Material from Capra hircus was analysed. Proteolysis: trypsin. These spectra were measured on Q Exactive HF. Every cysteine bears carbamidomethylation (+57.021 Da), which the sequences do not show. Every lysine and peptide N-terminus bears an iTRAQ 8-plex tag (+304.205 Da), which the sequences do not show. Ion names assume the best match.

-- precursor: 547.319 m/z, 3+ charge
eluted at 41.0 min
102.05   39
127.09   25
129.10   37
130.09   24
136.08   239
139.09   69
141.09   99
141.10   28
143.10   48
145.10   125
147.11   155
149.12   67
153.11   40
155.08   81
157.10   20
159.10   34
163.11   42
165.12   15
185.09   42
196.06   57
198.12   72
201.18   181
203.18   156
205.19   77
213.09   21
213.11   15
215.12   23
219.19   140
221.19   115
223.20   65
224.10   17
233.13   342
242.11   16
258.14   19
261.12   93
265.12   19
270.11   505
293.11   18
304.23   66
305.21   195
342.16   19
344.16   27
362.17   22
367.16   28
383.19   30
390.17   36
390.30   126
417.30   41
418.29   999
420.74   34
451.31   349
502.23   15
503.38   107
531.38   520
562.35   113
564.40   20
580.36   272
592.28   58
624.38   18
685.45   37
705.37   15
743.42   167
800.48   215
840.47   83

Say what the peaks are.
- 451.31: y1 +K
- 580.36: y2 +E
- 743.42: y3 +Y
- 840.47: y4 +P
- 420.74: y4++
- 418.29: b1 +L
- 531.38: b2 +L
- 685.45: b4 +PG
- 800.48: b5 +D
- 562.35: y2-H2O
- 390.30: a1
- 503.38: a2
- 127.09: int(PG-CO)
- 155.08: int(PG)
- 185.09: int(DP-CO)
- 213.09: int(DP)
- 233.13: int(PY-CO)
- 261.12: int(PY)
- 265.12: int(YE-CO)
- 270.11: int(PGD)
- 293.11: int(YE)
- 367.16: int(PGDP)
- 383.19: int(LPGD)
- 390.17: int(PYE)
- 102.05: Imm-E
- 136.08: Imm-Y

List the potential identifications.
{"LLPGDPYEK": "99%"}

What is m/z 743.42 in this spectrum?
The ion y3 gives the peak at m/z 743.42; it corresponds to the last 3 residues (YEK), charge 1+.

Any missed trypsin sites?
No.

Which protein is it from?
Glutathione S-transferase omega (LOC102189370, A0A452F9C0), residues 102 to 110; it is shared, with other genes numbering 1.